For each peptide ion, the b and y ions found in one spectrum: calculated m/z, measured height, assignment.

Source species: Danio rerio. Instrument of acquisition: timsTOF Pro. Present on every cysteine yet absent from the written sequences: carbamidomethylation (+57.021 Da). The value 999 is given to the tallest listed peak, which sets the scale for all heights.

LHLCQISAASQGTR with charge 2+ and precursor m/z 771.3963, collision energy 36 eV
Masse 251.150 Int. 471 [b2]
Masse 364.234 Int. 977 [b3]
Masse 461.247 Int. 393 [y4]
Masse 524.265 Int. 494 [b4]
Masse 548.279 Int. 281 [y5]
Masse 619.316 Int. 258 [y6]
Masse 652.324 Int. 382 [b5]
Masse 690.353 Int. 483 [y7]
Masse 765.408 Int. 707 [b6]
Masse 777.385 Int. 999 [y8]
Masse 852.440 Int. 258 [b7]
Masse 890.469 Int. 808 [y9]
Masse 923.477 Int. 348 [b8]
Masse 1018.528 Int. 213 [y10]
Masse 1081.546 Int. 101 [b10]
Masse 1178.558 Int. 483 [y11]
Masse 1266.626 Int. 101 [b12]
Masse 1291.642 Int. 326 [y12]

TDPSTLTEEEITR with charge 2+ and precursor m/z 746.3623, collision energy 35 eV
Masse 217.082 Int. 460 [b2]
Masse 276.167 Int. 250 [y2]
Masse 314.135 Int. 736 [b3]
Masse 389.251 Int. 579 [y3]
Masse 401.167 Int. 145 [b4]
Masse 502.214 Int. 263 [b5]
Masse 518.293 Int. 644 [y4]
Masse 615.298 Int. 880 [b6]
Masse 647.336 Int. 999 [y5]
Masse 716.346 Int. 263 [b7]
Masse 776.378 Int. 302 [y6]
Masse 877.426 Int. 513 [y7]
Masse 974.431 Int. 158 [b9]
Masse 990.510 Int. 118 [y8]
Masse 1091.558 Int. 276 [y9]
Masse 1103.474 Int. 131 [b10]
Masse 1178.590 Int. 473 [y10]
Masse 1275.643 Int. 408 [y11]

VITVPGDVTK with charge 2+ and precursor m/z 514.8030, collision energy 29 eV
Masse 213.160 Int. 290 [b2]
Masse 248.160 Int. 370 [y2]
Masse 314.207 Int. 306 [b3]
Masse 347.229 Int. 210 [y3]
Masse 462.256 Int. 524 [y4]
Masse 519.277 Int. 177 [y5]
Masse 616.330 Int. 999 [y6]
Masse 715.398 Int. 379 [y7]
Masse 816.446 Int. 234 [y8]
Masse 929.530 Int. 185 [y9]

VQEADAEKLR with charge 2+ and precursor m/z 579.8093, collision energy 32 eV
Masse 228.134 Int. 355 [b2]
Masse 288.203 Int. 650 [y2]
Masse 357.177 Int. 217 [b3]
Masse 416.298 Int. 66 [y3]
Masse 428.214 Int. 223 [b4]
Masse 545.341 Int. 120 [y4]
Masse 614.278 Int. 229 [b6]
Masse 616.378 Int. 999 [y5]
Masse 731.405 Int. 415 [y6]
Masse 743.321 Int. 187 [b7]
Masse 802.442 Int. 307 [y7]
Masse 931.484 Int. 319 [y8]
Masse 1059.543 Int. 54 [y9]

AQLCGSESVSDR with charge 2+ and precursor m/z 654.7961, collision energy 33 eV
Masse 313.187 Int. 333 [b3]
Masse 377.178 Int. 432 [y3]
Masse 473.218 Int. 592 [b4]
Masse 476.246 Int. 136 [y4]
Masse 530.239 Int. 555 [b5]
Masse 563.278 Int. 407 [y5]
Masse 692.321 Int. 765 [y6]
Masse 779.353 Int. 111 [y7]
Masse 836.374 Int. 938 [y8]
Masse 932.414 Int. 592 [b9]
Masse 996.405 Int. 567 [y9]
Masse 1019.446 Int. 604 [b10]
Masse 1109.489 Int. 999 [y10]

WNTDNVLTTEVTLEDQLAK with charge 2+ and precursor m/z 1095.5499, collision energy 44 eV
Masse 402.177 Int. 368 [b3]
Masse 459.293 Int. 116 [y4]
Masse 517.204 Int. 400 [b4]
Masse 574.320 Int. 862 [y5]
Masse 631.247 Int. 579 [b5]
Masse 703.362 Int. 347 [y6]
Masse 730.315 Int. 105 [b6]
Masse 816.446 Int. 389 [y7]
Masse 843.400 Int. 126 [b7]
Masse 917.494 Int. 999 [y8]
Masse 944.447 Int. 200 [b8]
Masse 1016.562 Int. 389 [y9]
Masse 1145.605 Int. 683 [y10]
Masse 1246.652 Int. 95 [y11]
Masse 1273.606 Int. 252 [b11]
Masse 1347.700 Int. 252 [y12]
Masse 1460.784 Int. 116 [y13]

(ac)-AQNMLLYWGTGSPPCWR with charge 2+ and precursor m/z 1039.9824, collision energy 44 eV
Masse 242.114 Int. 12 [b2]
Masse 356.156 Int. 267 [b3]
Masse 361.198 Int. 29 [y2]
Masse 487.197 Int. 682 [b4]
Masse 521.229 Int. 51 [y3]
Masse 600.281 Int. 489 [b5]
Masse 618.282 Int. 96 [y4]
Masse 713.365 Int. 999 [b6]
Masse 715.334 Int. 728 [y5]
Masse 802.366 Int. 212 [y6]
Masse 859.388 Int. 211 [y7]
Masse 876.428 Int. 514 [b7]
Masse 960.436 Int. 63 [y8]
Masse 1017.457 Int. 407 [y9]
Masse 1062.508 Int. 30 [b8]
Masse 1119.529 Int. 29 [b9]
Masse 1203.536 Int. 215 [y10]
Masse 1220.577 Int. 30 [b10]
Masse 1366.600 Int. 33 [y11]
Masse 1479.684 Int. 12 [y12]
Masse 1592.768 Int. 17 [y13]

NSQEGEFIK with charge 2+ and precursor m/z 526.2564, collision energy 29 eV
Masse 260.197 Int. 704 [y2]
Masse 330.141 Int. 511 [b3]
Masse 407.265 Int. 976 [y3]
Masse 459.183 Int. 227 [b4]
Masse 536.308 Int. 465 [y4]
Masse 593.329 Int. 999 [y5]
Masse 645.247 Int. 102 [b6]
Masse 722.372 Int. 726 [y6]
Masse 850.430 Int. 227 [y7]
Masse 937.463 Int. 340 [y8]

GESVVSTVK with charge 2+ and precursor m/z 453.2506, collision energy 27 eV
Masse 246.181 Int. 323 [y2]
Masse 274.103 Int. 335 [b3]
Masse 347.229 Int. 502 [y3]
Masse 373.172 Int. 359 [b4]
Masse 434.261 Int. 838 [y4]
Masse 533.329 Int. 999 [y5]
Masse 559.272 Int. 144 [b6]
Masse 632.398 Int. 646 [y6]
Masse 660.320 Int. 150 [b7]
Masse 719.430 Int. 526 [y7]
Masse 759.388 Int. 138 [b8]

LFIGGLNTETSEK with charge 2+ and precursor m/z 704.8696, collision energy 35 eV
Masse 261.160 Int. 679 [b2]
Masse 276.155 Int. 320 [y2]
Masse 363.187 Int. 414 [y3]
Masse 431.265 Int. 203 [b4]
Masse 464.235 Int. 617 [y4]
Masse 488.287 Int. 312 [b5]
Masse 593.278 Int. 258 [y5]
Masse 601.371 Int. 140 [b6]
Masse 694.325 Int. 679 [y6]
Masse 715.414 Int. 359 [b7]
Masse 808.368 Int. 796 [y7]
Masse 921.452 Int. 180 [y8]
Masse 978.474 Int. 999 [y9]
Masse 1035.495 Int. 679 [y10]
Masse 1148.579 Int. 336 [y11]